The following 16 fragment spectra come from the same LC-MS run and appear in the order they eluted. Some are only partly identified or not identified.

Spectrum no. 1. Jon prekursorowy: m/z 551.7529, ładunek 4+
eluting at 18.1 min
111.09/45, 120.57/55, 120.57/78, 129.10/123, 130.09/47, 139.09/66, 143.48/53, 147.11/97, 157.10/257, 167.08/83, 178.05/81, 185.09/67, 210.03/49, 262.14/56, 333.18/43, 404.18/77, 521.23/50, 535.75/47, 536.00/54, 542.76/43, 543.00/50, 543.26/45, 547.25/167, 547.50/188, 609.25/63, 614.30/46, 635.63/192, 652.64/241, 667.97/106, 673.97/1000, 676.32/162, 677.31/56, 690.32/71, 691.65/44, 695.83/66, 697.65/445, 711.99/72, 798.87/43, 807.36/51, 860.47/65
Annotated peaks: 129.10 -> y1-H2O, 130.09 -> y1-NH3, 147.11 -> y1, 157.10 -> a2, 167.08 -> b2-H2O, 185.09 -> b2, 262.14 -> y2, 333.18 -> y3, 404.18 -> y7++, 535.75 -> parent-CH4SO++++, 536.00 -> parent-CH4SO++++ isotope, 547.25 -> parent-H2O++++, 547.50 -> parent-NH3++++, 609.25 -> y5, 635.63 -> y17+++, 673.97 -> y18+++, 690.32 -> b13-H2O++, 695.83 -> y13++, 697.65 -> y19+++, 807.36 -> y7
Potential peptides:
1. [Acetyl]-AADDRNETGRPATPTM[Oxidation]EADK 35%

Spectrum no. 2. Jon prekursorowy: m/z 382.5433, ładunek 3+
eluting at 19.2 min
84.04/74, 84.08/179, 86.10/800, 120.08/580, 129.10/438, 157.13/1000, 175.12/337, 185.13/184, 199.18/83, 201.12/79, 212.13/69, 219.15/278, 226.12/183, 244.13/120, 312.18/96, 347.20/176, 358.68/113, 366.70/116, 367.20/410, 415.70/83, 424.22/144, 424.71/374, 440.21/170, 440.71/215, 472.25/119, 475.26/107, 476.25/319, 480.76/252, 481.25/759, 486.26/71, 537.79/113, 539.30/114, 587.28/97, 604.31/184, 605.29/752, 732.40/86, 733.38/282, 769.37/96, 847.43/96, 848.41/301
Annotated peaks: 84.04 -> immonium E-H2O, 84.08 -> immonium K-NH3, 86.10 -> immonium L/I, 157.13 -> a2, 175.12 -> y1, 185.13 -> b2, 244.13 -> int(DK), 347.20 -> y3, 358.68 -> y6-NH3++, 367.20 -> y6++, 415.70 -> y7-H2O++, 424.71 -> y7++, 472.25 -> y8-H2O++, 476.25 -> y4, 481.25 -> y8++, 486.26 -> b9++, 537.79 -> y9++, 587.28 -> y5-H2O, 605.29 -> y5, 733.38 -> y6, 848.41 -> y7
Potential peptides:
1. ALLDKEQ[Deamidated]TAR 98%
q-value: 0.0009
Order not shown by the fragments: T8-A9

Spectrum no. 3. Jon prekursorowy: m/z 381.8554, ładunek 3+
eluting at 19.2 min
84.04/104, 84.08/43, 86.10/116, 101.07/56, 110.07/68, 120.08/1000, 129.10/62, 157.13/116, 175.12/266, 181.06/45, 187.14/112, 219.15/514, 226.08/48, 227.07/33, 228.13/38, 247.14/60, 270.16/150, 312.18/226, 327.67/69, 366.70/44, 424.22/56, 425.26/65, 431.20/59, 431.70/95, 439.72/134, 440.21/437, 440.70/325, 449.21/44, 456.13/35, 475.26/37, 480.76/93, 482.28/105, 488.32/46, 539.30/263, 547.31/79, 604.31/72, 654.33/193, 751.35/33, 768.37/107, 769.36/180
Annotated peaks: 84.04 -> immonium Q-NH3, 86.10 -> immonium L/I, 101.07 -> immonium Q, 110.07 -> immonium H, 120.08 -> immonium F, 175.12 -> y1, 219.15 -> a2, 228.13 -> int(VQ), 247.14 -> b2, 270.16 -> y5++, 312.18 -> y2, 327.67 -> y6++, 425.26 -> y3, 440.21 -> y8-H2O++, 440.70 -> y8-NH3++, 449.21 -> y8++, 482.28 -> y4, 539.30 -> y5, 654.33 -> y6, 751.35 -> y7-H2O, 769.36 -> y7
Potential peptides:
1. FVQN[Deamidated]DGGLHR 65%
2. FVQ[Deamidated]NDGGLHR 35%
The site of the modification is ambiguous.

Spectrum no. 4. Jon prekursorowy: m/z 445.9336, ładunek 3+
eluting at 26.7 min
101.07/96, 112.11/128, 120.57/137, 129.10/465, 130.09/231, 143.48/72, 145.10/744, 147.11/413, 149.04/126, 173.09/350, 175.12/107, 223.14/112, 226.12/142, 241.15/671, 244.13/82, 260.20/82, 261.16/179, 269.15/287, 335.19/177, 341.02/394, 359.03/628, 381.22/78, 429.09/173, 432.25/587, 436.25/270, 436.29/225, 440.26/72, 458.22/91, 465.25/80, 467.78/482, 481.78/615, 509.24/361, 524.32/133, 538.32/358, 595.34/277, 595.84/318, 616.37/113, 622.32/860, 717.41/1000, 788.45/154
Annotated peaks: 129.10 -> y1-H2O, 130.09 -> y1-NH3, 147.11 -> y1, 244.13 -> y2-NH3, 261.16 -> y2, 432.25 -> b7++, 440.26 -> parent-NH3+++, 481.78 -> b8++, 538.32 -> b9++, 595.34 -> b10++
Potential peptides:
1. [Delta:H(2)C(2)]-RRPIEANVINK 25%

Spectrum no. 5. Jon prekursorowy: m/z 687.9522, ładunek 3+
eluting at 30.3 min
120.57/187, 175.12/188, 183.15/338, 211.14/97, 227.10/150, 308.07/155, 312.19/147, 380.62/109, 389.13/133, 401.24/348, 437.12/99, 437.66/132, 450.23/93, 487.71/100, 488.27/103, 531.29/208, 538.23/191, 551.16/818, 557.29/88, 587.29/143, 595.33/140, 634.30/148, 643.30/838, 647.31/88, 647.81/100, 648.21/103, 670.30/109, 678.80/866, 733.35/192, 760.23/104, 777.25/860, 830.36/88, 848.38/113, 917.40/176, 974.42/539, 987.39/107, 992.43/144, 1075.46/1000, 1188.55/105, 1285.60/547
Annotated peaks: 175.12 -> y1, 183.15 -> int(PI-CO), 211.14 -> int(PI), 227.10 -> int(PE), 308.07 -> b2, 312.19 -> int(PIT), 437.12 -> b3, 487.71 -> y9++, 531.29 -> y4, 538.23 -> y10++, 551.16 -> b4, 634.30 -> y12-H2O++, 643.30 -> y12++, 648.21 -> b5, 733.35 -> y6, 760.23 -> b6-NH3, 777.25 -> b6, 830.36 -> y7-H2O, 848.38 -> y7, 917.40 -> y8, 974.42 -> y9, 987.39 -> b8, 1075.46 -> y10, 1188.55 -> y11, 1285.60 -> y12
Potential peptides:
1. C[Carbamidomethyl]M[Oxidation]ENPEPITGS[Dehydrated]DSDENLR 60%
2. C[Carbamidomethyl]M[Oxidation]ENPEPITGSD[Dehydrated]SDENLR 25%
The site of the modification is ambiguous.

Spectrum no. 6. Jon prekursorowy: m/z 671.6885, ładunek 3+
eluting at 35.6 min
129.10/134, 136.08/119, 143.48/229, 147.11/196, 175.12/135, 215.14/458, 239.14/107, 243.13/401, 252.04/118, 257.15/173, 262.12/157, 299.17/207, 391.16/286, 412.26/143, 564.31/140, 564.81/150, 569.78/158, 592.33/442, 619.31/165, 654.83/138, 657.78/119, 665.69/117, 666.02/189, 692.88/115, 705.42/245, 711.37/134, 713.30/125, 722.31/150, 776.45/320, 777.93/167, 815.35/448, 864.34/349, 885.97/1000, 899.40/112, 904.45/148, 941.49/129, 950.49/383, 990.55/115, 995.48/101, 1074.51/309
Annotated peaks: 129.10 -> y1-H2O, 147.11 -> y1, 215.14 -> a2, 243.13 -> b2, 569.78 -> b10++, 592.33 -> y6, 619.31 -> b11++, 654.83 -> b12++, 665.69 -> parent-H2O+++, 666.02 -> parent-H2O+++ isotope, 692.88 -> y13++, 705.42 -> y7, 711.37 -> b13++, 776.45 -> y8, 777.93 -> y15++, 885.97 -> y17++, 941.49 -> y18-H2O++, 950.49 -> y18++, 990.55 -> y10
Potential peptides:
1. IESEGLHKEDVAIGSSITK 75%

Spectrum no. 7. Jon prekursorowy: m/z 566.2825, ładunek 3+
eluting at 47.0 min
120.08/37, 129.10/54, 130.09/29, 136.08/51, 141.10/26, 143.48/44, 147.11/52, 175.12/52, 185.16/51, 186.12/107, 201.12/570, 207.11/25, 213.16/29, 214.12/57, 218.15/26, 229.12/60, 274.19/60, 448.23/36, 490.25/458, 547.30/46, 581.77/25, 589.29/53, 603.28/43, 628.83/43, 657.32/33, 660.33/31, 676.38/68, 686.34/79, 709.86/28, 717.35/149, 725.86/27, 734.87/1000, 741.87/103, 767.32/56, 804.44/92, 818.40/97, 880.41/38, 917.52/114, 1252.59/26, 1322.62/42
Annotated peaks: 129.10 -> y1-H2O, 130.09 -> y1-NH3, 147.11 -> y1, 201.12 -> a2, 218.15 -> y2, 229.12 -> b2, 490.25 -> y13+++, 628.83 -> y11++, 686.34 -> y12++, 725.86 -> y13-H2O++, 734.87 -> y13++
Potential peptides:
1. DIPDDEIEREIT[Dehydrated]AAK 10%
2. DIPDD[Dehydrated]EIEREITAAK 10%
3. DIPDDEIERE[Dehydrated]ITAAK 5%
4. DIPDDEIE[Dehydrated]REITAAK 5%
The site of the modification is ambiguous.

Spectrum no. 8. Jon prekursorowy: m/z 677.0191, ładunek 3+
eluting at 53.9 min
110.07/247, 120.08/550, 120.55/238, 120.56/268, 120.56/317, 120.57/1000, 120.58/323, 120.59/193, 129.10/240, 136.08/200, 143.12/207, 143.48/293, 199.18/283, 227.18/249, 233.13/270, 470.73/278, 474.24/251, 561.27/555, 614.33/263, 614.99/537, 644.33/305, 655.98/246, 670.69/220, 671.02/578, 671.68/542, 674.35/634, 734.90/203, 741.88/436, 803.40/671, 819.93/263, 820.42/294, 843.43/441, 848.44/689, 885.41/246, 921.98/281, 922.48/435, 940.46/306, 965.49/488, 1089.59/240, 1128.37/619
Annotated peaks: no assignments
Potential peptides: no confident match

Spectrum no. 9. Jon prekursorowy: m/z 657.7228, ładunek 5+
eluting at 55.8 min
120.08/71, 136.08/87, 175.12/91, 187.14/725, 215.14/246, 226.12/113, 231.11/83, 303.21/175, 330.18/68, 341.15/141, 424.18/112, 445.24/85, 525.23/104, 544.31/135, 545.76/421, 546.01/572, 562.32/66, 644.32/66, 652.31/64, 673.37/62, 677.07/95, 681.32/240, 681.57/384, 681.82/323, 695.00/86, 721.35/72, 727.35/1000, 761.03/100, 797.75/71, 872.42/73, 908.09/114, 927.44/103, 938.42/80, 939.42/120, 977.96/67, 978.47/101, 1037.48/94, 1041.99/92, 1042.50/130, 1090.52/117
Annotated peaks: 120.08 -> immonium F, 175.12 -> y1, 187.14 -> a2, 215.14 -> b2, 226.12 -> int(PGA), 303.21 -> y2, 341.15 -> int(PQD), 445.24 -> b4-H2O, 544.31 -> b5-H2O, 562.32 -> b5, 939.42 -> y7, 978.47 -> y16++, 1037.48 -> b28+++, 1042.50 -> y18++
Potential peptides:
1. TIFTVPQDTTPGATSNDLHHLVS[Formyl]VM[Oxidation]C[Carbamidomethyl]DKR 35%

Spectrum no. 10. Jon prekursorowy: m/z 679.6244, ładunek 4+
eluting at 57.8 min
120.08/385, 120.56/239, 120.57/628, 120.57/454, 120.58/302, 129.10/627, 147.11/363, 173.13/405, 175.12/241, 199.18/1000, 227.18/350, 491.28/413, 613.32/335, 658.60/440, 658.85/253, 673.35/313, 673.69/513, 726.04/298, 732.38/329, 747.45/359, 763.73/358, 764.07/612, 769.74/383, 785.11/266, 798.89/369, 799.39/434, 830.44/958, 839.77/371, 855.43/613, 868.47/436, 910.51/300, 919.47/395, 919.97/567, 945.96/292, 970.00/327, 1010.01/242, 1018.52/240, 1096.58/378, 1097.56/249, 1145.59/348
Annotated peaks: 120.08 -> immonium F, 129.10 -> y1-H2O, 147.11 -> y1, 199.18 -> a2, 227.18 -> b2, 491.28 -> y8++, 613.32 -> y15+++, 747.45 -> y6, 769.74 -> y20+++, 798.89 -> y13++, 799.39 -> y13++ isotope, 830.44 -> y22+++, 855.43 -> y14++, 910.51 -> y7, 919.47 -> y15++, 919.97 -> y15++ isotope, 970.00 -> y16++, 1010.01 -> y17-NH3++, 1018.52 -> y17++, 1096.58 -> y9, 1097.56 -> y19++, 1145.59 -> y20-NH3++
Potential peptides:
1. IIS[Dehydrated]ILGTPTKLENEQDAYSRPLFK 70%
2. IISILGT[Dehydrated]PTKLENEQDAYSRPLFK 15%
The site of the modification is ambiguous.

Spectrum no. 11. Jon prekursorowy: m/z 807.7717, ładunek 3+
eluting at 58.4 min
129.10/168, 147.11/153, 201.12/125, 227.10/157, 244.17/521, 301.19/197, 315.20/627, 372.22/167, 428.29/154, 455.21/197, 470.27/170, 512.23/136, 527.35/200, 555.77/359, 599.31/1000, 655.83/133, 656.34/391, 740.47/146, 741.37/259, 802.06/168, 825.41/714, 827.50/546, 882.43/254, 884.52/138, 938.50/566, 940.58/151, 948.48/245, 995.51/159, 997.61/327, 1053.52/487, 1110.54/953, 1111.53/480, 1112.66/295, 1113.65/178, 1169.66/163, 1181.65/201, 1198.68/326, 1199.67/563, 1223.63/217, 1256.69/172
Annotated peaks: 129.10 -> y1-H2O, 147.11 -> y1, 201.12 -> int(LS), 227.10 -> int(EP), 244.17 -> y2, 315.20 -> y3, 428.29 -> y4, 470.27 -> b4, 512.23 -> int(PEID[Carbamidomethyl]), 527.35 -> y5, 555.77 -> b9++, 599.31 -> b5, 655.83 -> b11++, 740.47 -> y7, 741.37 -> b13++, 825.41 -> b7, 827.50 -> y8, 938.50 -> b8, 940.58 -> y9, 997.61 -> y10, 1110.54 -> b9, 1181.65 -> y12-NH3, 1198.68 -> y12, 1223.63 -> b10
Potential peptides:
1. RAEIEPEID[Carbamidomethyl]LSNGLSNVVIAPK 60%
2. RAEIEPE[Carbamidomethyl]IDLSNGLSNVVIAPK 5%
3. RAEIE[Carbamidomethyl]PEIDLSNGLSNVVIAPK 5%
The site of the modification is ambiguous.

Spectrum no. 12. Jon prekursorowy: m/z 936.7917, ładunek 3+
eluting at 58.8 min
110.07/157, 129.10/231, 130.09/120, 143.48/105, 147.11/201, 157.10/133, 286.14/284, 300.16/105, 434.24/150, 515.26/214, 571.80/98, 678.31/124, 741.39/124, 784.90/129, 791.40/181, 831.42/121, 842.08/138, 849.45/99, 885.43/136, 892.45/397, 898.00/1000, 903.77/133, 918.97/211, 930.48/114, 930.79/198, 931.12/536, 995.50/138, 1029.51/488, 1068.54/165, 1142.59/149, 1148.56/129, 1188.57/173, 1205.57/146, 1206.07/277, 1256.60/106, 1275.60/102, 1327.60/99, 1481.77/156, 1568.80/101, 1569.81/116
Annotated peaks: no assignments
Potential peptides: no peptide assigned

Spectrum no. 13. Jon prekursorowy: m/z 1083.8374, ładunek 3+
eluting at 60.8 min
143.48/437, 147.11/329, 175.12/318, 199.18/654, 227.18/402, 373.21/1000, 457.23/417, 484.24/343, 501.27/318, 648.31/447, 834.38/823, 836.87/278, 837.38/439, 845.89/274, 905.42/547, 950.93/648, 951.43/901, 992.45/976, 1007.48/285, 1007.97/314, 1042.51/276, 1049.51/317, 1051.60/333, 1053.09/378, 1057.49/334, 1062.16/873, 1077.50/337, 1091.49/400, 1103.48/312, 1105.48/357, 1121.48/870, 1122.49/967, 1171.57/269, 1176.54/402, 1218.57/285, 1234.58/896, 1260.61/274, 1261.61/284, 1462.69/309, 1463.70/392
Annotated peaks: 147.11 -> y1, 199.18 -> a2, 227.18 -> b2, 373.21 -> y3, 457.23 -> b4, 484.24 -> y4-NH3, 501.27 -> y4, 648.31 -> y5, 834.38 -> y6, 837.38 -> b15++, 905.42 -> y7, 951.43 -> b17++, 992.45 -> y8, 1007.97 -> b18++, 1057.49 -> y9-CH4SO, 1077.50 -> parent-H2O+++, 1103.48 -> y9-H2O, 1121.48 -> y9, 1122.49 -> y9 isotope, 1218.57 -> y21++, 1234.58 -> y10, 1462.69 -> y12, 1463.70 -> y12 isotope
Potential peptides:
1. IIDDLENKTMADNAELDIIESAWM[Oxidation]QPEK as its M+1 isotope 55%
2. IIDDLEN[Deamidated]KTMADNAELDIIESAWM[Oxidation]QPEK 20%
3. IIDDLENKTMADN[Deamidated]AELDIIESAWM[Oxidation]QPEK 5%

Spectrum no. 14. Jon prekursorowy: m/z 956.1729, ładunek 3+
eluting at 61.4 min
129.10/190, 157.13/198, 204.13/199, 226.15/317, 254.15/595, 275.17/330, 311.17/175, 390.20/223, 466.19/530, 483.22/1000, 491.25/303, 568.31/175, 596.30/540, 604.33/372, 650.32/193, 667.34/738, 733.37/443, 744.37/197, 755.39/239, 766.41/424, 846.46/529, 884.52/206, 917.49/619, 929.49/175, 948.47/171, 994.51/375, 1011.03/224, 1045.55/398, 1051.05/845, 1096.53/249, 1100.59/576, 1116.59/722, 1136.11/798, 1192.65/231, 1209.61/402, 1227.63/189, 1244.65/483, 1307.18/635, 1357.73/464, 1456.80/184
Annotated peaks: 129.10 -> y1-H2O, 204.13 -> y2, 226.15 -> a2, 254.15 -> b2, 275.17 -> y3, 311.17 -> b3, 390.20 -> y4, 466.19 -> b5-NH3, 483.22 -> b5, 491.25 -> y5, 568.31 -> a6, 596.30 -> b6, 604.33 -> y6, 650.32 -> b7-NH3, 667.34 -> b7, 733.37 -> y7, 755.39 -> b14++, 766.41 -> b8, 846.46 -> y8, 917.49 -> y9, 994.51 -> y18++, 1011.03 -> b19++, 1045.55 -> y10, 1051.05 -> y19++, 1100.59 -> y20++, 1116.59 -> y11, 1136.11 -> y21++, 1192.65 -> y22++, 1227.63 -> y12-NH3, 1244.65 -> y12, 1307.18 -> y25++, 1357.73 -> y13, 1456.80 -> y14
Potential peptides:
1. [Delta:H(2)C(2)]-LNGGDIAVLC[Carbamidomethyl]QDKVLQAQALELTDAGK 35%

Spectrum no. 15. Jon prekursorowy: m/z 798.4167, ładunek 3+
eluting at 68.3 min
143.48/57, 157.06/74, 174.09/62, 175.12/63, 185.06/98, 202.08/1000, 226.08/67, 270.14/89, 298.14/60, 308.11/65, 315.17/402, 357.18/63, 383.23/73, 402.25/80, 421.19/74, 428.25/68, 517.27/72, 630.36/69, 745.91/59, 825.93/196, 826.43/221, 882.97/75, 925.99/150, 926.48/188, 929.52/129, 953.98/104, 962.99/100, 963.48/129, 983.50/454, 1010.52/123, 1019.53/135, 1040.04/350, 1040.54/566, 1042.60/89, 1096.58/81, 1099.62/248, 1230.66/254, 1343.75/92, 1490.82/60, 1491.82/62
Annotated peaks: 174.09 -> a2, 175.12 -> y1, 185.06 -> b2-NH3, 202.08 -> b2, 298.14 -> b3-NH3, 308.11 -> int(C[Carbamidomethyl]F), 315.17 -> b3, 402.25 -> y3, 421.19 -> int(IC[Carbamidomethyl]F), 428.25 -> b4, 517.27 -> y4, 630.36 -> y5, 745.91 -> y12++, 825.93 -> y13++, 826.43 -> y13++ isotope, 925.99 -> y15++, 926.48 -> y15++ isotope, 929.52 -> y7, 983.50 -> y16++, 1040.04 -> y17++, 1040.54 -> y17++ isotope, 1042.60 -> y8, 1096.58 -> y18++, 1099.62 -> y9, 1230.66 -> y10, 1343.75 -> y11, 1490.82 -> y12, 1491.82 -> y12 isotope
Potential peptides:
1. SNILDSIC[Carbamidomethyl]FIMGINK[Carbamidomethyl]LDNIR 75%

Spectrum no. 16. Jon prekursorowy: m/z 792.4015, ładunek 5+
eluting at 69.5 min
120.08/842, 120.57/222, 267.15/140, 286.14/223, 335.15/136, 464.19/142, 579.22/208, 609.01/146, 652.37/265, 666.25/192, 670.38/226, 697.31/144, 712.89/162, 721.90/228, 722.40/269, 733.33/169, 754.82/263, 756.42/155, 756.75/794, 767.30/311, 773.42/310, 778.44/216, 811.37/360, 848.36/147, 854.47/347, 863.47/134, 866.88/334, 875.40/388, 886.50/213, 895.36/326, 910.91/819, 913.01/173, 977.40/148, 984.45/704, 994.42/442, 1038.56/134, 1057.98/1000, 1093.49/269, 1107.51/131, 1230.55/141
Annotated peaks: 120.08 -> immonium F, 286.14 -> b3, 335.15 -> y2, 464.19 -> y3, 579.22 -> y4, 652.37 -> b7-H2O, 666.25 -> y5, 670.38 -> b7, 697.31 -> y11++, 712.89 -> b14-H2O++, 721.90 -> b14++, 722.40 -> b14++ isotope, 754.82 -> y12++, 767.30 -> y6, 778.44 -> b15++, 811.37 -> y13++, 863.47 -> b17-H2O++, 866.88 -> y14-NH3++, 875.40 -> y14++, 895.36 -> y7, 910.91 -> y15++, 913.01 -> b18-H2O++, 977.40 -> y8-NH3, 984.45 -> y16++, 994.42 -> y8, 1057.98 -> y17++, 1093.49 -> y9, 1107.51 -> y18++, 1230.55 -> y10
Potential peptides:
1. LGDLASIPIKFDTAISTVFFAQLDYHVVQTSDEC[Carbamidomethyl]R as its M+1 isotope 99%
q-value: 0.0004
Order not shown by the fragments: L1-D3, L4-I7, P8-A14, S16-T17, C34-R35

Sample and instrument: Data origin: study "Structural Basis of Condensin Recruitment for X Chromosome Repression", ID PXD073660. The sample is from Caenorhabditis elegans. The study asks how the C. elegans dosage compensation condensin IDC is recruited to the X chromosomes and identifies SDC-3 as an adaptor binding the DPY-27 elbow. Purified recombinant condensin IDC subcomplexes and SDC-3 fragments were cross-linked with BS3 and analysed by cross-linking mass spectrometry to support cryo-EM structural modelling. Conditions of this sample: treatment: BS3 cross-linking; dose: 0.5 mM BS3; extract: in-gel trypsin digest of cross-linked bands. Proteins were cut into peptides with trypsin. Spectrometer: Orbitrap Ascend.